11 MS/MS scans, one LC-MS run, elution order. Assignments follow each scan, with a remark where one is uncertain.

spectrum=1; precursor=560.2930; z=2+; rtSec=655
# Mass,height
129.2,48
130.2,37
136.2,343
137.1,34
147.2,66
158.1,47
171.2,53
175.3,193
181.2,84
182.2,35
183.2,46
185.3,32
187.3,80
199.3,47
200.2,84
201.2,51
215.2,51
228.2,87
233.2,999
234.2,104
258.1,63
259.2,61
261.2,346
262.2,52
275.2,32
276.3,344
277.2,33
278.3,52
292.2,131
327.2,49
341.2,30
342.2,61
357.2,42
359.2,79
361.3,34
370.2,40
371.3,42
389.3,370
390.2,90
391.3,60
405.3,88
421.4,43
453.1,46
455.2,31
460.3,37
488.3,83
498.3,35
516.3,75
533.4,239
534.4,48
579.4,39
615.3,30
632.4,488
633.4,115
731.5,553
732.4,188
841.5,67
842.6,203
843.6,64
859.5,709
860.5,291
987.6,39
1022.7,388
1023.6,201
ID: PYQVVQETR
Probability: 0.99
Alternative assignments: -
Elemental formula: C49H78N14O16 | Theoretical neutral mass: 1118.5720 Da | Organism: Apis mellifera | Neutral mass: 1118.571 Da
What each peak is: 136.2 [Imm-Y]; 158.1 [y1-NH3]; 175.3 [y1]; 233.2 [a2]; 261.2 [b2]; 276.3 [y2]; 361.3 [a3]; 371.3 [b3-H2O]; 389.3 [b3]; 390.2 [b3 M+1]; 405.3 [y3]; 460.3 [a4]; 488.3 [b4]; 516.3 [y4-NH3]; 533.4 [y4]; 534.4 [y4 M+1]; 615.3 [y5-NH3]; 632.4 [y5]; 633.4 [y5 M+1]; 731.5 [y6]; 732.4 [y6 M+1]; 841.5 [y7-H2O]; 842.6 [y7-NH3]; 843.6 [y7-NH3 M+1]; 859.5 [y7]; 860.5 [y7 M+1]; 1022.7 [y8]; 1023.6 [y8 M+1]

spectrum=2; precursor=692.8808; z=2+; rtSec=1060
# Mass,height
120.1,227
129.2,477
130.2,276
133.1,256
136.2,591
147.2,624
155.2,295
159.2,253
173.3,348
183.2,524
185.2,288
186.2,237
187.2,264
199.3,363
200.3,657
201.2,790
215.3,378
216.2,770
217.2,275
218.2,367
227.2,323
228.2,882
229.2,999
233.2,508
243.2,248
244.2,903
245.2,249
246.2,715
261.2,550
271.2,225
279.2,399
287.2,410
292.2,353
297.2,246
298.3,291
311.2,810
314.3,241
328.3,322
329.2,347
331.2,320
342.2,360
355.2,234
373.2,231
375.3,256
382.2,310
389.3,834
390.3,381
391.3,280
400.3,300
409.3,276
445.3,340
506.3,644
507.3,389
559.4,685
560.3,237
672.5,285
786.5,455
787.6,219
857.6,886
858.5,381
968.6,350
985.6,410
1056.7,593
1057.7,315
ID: ISQAQANINNLAK
Probability: 0.99
Alternative assignments: -
Elemental formula: C58H101N19O20 | Theoretical neutral mass: 1383.7470 Da | Organism: Apis mellifera | Neutral mass: 1383.747 Da
What each peak is: 147.2 [y1]; 173.3 [a2]; 183.2 [b2-H2O]; 201.2 [b2]; 218.2 [y2]; 311.2 [b3-H2O]; 314.3 [y3-NH3]; 329.2 [b3]; 331.2 [y3]; 400.3 [b4]; 445.3 [y4]; 559.4 [y5]; 560.3 [y5 M+1]; 672.5 [y6]; 786.5 [y7]; 787.6 [y7 M+1]; 857.6 [y8]; 858.5 [y8 M+1]; 985.6 [y9]; 1056.7 [y10]; 1057.7 [y10 M+1]

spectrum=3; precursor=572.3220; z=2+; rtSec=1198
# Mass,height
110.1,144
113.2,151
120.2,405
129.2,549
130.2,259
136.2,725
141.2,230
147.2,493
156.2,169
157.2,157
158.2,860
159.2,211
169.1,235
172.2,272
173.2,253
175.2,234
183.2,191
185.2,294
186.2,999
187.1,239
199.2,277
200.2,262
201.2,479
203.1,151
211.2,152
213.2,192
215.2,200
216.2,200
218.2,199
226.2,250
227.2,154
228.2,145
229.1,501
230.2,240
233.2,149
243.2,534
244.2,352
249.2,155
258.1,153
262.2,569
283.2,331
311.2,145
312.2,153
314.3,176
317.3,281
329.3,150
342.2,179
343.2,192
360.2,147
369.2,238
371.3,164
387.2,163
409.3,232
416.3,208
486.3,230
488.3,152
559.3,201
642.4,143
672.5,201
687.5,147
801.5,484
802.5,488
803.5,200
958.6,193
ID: NAGVDASLVVAK
Probability: 0.99
Alternative assignments: -
Elemental formula: C49H86N14O17 | Theoretical neutral mass: 1142.6295 Da | Organism: Apis mellifera | Neutral mass: 1142.629 Da
What each peak is: 129.2 [y1-H2O]; 147.2 [y1]; 158.2 [a2]; 169.1 [b2-NH3]; 186.2 [b2]; 201.2 [y2-NH3]; 215.2 [a3]; 218.2 [y2]; 226.2 [b3-NH3]; 243.2 [b3]; 314.3 [a4]; 317.3 [y3]; 342.2 [b4]; 416.3 [y4]; 687.5 [y7]; 802.5 [y8]; 803.5 [y8 M+1]; 958.6 [y10]

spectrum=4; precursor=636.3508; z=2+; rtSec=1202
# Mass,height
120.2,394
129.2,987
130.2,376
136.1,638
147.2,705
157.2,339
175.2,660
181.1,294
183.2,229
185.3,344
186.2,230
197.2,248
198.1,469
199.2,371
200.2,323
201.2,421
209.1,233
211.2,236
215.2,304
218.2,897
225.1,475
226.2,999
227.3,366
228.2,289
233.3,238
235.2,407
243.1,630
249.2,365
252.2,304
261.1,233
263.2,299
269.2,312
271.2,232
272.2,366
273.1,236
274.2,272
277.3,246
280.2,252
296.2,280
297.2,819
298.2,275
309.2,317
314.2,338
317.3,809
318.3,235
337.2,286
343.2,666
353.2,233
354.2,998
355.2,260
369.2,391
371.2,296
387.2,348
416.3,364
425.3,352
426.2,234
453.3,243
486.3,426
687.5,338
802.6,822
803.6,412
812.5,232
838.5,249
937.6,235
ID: QNAGVDASLVVAK
Probability: 0.99
Alternative assignments: -
Elemental formula: C54H94N16O19 | Theoretical neutral mass: 1270.6881 Da | Organism: Apis mellifera | Neutral mass: 1270.687 Da
What each peak is: 129.2 [y1-H2O]; 147.2 [y1]; 215.2 [a2]; 218.2 [y2]; 225.1 [b2-H2O]; 226.2 [b2-NH3]; 243.1 [b2]; 296.2 [b3-H2O]; 297.2 [b3-NH3]; 314.2 [b3]; 317.3 [y3]; 353.2 [b4-H2O]; 354.2 [b4-NH3]; 355.2 [b4-NH3 M+1]; 371.2 [b4]; 416.3 [y4]; 453.3 [b5-NH3]; 687.5 [y7]; 802.6 [y8]; 803.6 [y8 M+1]; 838.5 [b9-H2O]; 937.6 [b10-H2O]

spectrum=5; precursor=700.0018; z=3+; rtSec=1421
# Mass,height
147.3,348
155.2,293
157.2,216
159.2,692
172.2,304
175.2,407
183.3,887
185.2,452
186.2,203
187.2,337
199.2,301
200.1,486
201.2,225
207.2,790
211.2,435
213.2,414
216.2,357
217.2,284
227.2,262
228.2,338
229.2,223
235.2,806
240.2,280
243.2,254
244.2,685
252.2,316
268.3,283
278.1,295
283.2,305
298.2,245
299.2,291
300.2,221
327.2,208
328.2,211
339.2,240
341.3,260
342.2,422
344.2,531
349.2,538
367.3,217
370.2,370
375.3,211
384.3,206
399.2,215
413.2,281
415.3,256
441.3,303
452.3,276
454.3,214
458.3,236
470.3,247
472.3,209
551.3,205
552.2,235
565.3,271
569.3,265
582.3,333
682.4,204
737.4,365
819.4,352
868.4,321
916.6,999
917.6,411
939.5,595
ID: SQQAPGQSPDWPSTSQIQR
Probability: 0.90
Alternative assignments: -
Elemental formula: C88H136N28O32 | Theoretical neutral mass: 2096.9875 Da | Organism: Apis mellifera | Neutral mass: 2096.984 Da
What each peak is: 157.2 [y1-H2O]; 159.2 [Imm-W]; 175.2 [y1]; 216.2 [b2]; 327.2 [b3-NH3]; 344.2 [b3]; 415.3 [b4]; 441.3 [b9++]; 551.3 [b6-H2O]; 552.2 [y9++ or b6-NH3]; 569.3 [b6]; 819.4 [y7]; 916.6 [y8]; 917.6 [y8 M+1]

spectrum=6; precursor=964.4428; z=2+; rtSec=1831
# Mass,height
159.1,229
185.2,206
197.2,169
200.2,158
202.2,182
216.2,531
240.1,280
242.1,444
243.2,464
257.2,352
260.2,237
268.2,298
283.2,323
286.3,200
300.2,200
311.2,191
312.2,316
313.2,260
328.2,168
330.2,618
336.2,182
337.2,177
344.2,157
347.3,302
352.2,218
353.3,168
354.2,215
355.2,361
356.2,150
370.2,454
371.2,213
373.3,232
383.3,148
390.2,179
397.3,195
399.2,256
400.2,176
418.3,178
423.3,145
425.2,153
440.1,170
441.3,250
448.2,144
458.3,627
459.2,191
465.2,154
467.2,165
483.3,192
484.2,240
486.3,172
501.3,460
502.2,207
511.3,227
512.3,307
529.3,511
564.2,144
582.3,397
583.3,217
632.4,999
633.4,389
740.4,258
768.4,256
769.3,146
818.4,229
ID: NSQQAPGQSPDWPSTSQI
Probability: 0.99
Alternative assignments: -
Elemental formula: C81H122N24O31 | Theoretical neutral mass: 1926.8708 Da | Organism: Apis mellifera | Neutral mass: 1926.871 Da
What each peak is: 159.1 [Imm-W]; 185.2 [b2-NH3]; 202.2 [b2]; 242.1 [y2-H2O]; 260.2 [y2]; 312.2 [b3-H2O]; 330.2 [b3]; 347.3 [y3]; 440.1 [b4-H2O]; 441.3 [b4-NH3]; 448.2 [y4]; 458.3 [b4]; 459.2 [b4 M+1]; 501.3 [a5]; 511.3 [b5-H2O]; 512.3 [b5-NH3]; 529.3 [b5]; 632.4 [y6]; 633.4 [y6 M+1]; 818.4 [y7]

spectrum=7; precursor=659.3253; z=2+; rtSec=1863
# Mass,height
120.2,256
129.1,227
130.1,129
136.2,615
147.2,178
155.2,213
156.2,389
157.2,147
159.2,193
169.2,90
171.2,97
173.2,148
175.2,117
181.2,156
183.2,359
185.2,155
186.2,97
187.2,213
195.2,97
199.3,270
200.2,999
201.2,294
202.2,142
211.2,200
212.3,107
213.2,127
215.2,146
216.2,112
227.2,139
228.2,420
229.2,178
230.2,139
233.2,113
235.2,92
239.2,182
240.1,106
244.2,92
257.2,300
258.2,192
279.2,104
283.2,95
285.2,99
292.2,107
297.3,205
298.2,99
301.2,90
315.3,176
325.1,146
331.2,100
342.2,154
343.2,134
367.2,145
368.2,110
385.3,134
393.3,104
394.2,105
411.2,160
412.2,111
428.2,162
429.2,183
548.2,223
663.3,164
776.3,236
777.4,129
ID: NLNSILDYQTH
Probability: 0.99
Alternative assignments: -
Elemental formula: C57H88N16O20 | Theoretical neutral mass: 1316.6361 Da | Organism: Apis mellifera | Neutral mass: 1316.636 Da
What each peak is: 136.2 [Imm-Y]; 156.2 [y1]; 200.2 [a2]; 211.2 [b2-NH3]; 228.2 [b2]; 239.2 [y2-H2O]; 257.2 [y2]; 325.1 [b3-NH3]; 342.2 [b3]; 367.2 [y3-H2O]; 385.3 [y3]; 411.2 [b4-H2O]; 429.2 [b4]; 548.2 [y4]; 663.3 [y5]; 776.3 [y6]; 777.4 [y6 M+1]

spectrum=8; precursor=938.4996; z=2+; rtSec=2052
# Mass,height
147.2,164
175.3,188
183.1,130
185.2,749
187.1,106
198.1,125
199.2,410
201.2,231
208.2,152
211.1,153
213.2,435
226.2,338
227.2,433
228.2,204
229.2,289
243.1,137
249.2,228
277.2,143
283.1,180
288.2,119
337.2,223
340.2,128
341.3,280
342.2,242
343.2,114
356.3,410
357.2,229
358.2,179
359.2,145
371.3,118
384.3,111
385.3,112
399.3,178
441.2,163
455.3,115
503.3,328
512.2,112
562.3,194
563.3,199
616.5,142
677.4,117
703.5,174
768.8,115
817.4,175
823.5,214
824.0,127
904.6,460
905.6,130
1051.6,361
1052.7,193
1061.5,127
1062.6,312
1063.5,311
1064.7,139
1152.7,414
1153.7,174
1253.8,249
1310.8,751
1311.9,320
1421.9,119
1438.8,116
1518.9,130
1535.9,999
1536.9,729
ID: LVQPQGTTFSNSISQLR
Probability: 0.99
Alternative assignments: -
Elemental formula: C81H134N24O27 | Theoretical neutral mass: 1874.9850 Da | Organism: Apis mellifera | Neutral mass: 1874.985 Da
What each peak is: 175.3 [y1]; 185.2 [a2]; 213.2 [b2]; 288.2 [y2]; 341.3 [b3]; 399.3 [y3-NH3]; 503.3 [y4]; 616.5 [y5]; 703.5 [y6]; 817.4 [y7]; 904.6 [y8]; 905.6 [y8 M+1]; 1051.6 [y9]; 1052.7 [y9 M+1]; 1152.7 [y10]; 1153.7 [y10 M+1]; 1253.8 [y11]; 1310.8 [y12]; 1311.9 [y12 M+1]; 1421.9 [y13-NH3]; 1438.8 [y13]; 1518.9 [y14-NH3]; 1535.9 [y14]; 1536.9 [y14 M+1]

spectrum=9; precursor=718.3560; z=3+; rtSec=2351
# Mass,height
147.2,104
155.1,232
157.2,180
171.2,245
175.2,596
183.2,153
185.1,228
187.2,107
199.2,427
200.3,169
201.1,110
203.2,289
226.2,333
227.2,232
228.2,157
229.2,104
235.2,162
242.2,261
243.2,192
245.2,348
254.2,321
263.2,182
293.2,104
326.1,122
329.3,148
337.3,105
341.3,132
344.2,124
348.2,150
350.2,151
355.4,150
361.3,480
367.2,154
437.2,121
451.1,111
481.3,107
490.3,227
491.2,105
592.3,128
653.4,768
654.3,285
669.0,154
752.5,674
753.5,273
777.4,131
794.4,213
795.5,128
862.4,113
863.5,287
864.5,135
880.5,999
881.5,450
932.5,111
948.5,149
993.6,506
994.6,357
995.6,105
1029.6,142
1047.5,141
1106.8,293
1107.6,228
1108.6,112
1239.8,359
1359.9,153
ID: TTYADNQPGVLIQVYEGER
Probability: 0.99
Alternative assignments: -
Elemental formula: C94H145N25O33 | Theoretical neutral mass: 2152.0437 Da | Organism: Apis mellifera | Neutral mass: 2152.046 Da
What each peak is: 157.2 [y1-H2O]; 175.2 [y1]; 185.1 [b2-H2O]; 203.2 [b2]; 348.2 [b3-H2O]; 361.3 [y3]; 437.2 [b4]; 490.3 [y4]; 653.4 [y5]; 654.3 [y5 M+1]; 752.5 [y6]; 753.5 [y6 M+1]; 777.4 [b7-NH3]; 794.4 [b7]; 795.5 [b7 M+1]; 863.5 [y7-NH3 or a8]; 880.5 [y7]; 881.5 [y7 M+1]; 948.5 [b9]; 993.6 [y8]; 994.6 [y8 M+1]; 1029.6 [b10-H2O]; 1047.5 [b10]; 1106.8 [y9]; 1107.6 [y9 M+1]; 1359.9 [y12]

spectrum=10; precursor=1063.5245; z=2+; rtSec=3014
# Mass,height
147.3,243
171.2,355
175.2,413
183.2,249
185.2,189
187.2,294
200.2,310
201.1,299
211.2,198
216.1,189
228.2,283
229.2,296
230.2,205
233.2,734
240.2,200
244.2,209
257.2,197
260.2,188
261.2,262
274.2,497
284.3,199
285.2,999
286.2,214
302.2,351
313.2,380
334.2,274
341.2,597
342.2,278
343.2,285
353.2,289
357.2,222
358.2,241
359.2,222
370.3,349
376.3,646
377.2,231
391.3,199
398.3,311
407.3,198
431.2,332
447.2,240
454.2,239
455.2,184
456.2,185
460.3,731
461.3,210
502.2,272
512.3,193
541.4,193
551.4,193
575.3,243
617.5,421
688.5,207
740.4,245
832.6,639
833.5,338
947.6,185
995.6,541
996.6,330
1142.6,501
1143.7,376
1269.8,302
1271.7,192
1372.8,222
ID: DWEALEIDSIVDTIHDVR
Probability: 0.65
Alternative assignments: -
Neutral mass: 2125.034 Da
What each peak is: 175.2 [y1]; 257.2 [y2-NH3]; 274.2 [y2 or a2]; 284.3 [b2-H2O]; 302.2 [b2]; 431.2 [b3]; 502.2 [b4]; 740.4 [y6]; 1269.8 [y11]; 1271.7 [b11]

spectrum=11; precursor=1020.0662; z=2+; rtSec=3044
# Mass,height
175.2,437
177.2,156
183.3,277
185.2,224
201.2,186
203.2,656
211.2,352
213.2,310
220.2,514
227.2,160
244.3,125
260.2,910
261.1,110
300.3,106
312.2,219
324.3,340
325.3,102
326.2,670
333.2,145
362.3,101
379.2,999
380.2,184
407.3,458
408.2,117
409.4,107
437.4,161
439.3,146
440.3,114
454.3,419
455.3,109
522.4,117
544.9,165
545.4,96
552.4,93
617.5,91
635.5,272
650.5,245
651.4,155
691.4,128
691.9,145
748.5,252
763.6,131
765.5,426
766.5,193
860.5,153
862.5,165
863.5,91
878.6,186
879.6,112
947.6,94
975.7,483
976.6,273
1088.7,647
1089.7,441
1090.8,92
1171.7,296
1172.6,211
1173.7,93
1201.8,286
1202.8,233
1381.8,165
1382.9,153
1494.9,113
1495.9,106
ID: AMGFPLDKPVDPLLLVLSN
Probability: 0.99
Alternative assignments: -
Elemental formula: C95H155N21O26S | Theoretical neutral mass: 2038.1173 Da | Organism: Apis mellifera | Neutral mass: 2038.118 Da
What each peak is: 175.2 [a2]; 185.2 [b2-H2O]; 203.2 [b2]; 220.2 [y2]; 260.2 [b3]; 333.2 [y3]; 379.2 [a4]; 407.3 [b4]; 408.2 [b4 M+1]; 545.4 [y5]; 617.5 [b6]; 860.5 [b8]; 1171.7 [b11]; 1172.6 [b11 M+1]; 1381.8 [b13]; 1382.9 [b13 M+1]; 1494.9 [b14]; 1495.9 [b14 M+1]

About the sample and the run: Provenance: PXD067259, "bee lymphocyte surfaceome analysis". The sample originates from Apis mellifera. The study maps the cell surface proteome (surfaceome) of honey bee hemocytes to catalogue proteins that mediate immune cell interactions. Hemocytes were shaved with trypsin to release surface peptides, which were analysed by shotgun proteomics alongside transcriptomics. Conditions of this sample: material: hemocytes; extract: cell-surface tryptic shaving peptides. Digestion: trypsin. Spectra from Orbitrap Exploris 240, fragmentation method HCD. Fragment masses are of low resolution, good to about 0.5 m/z.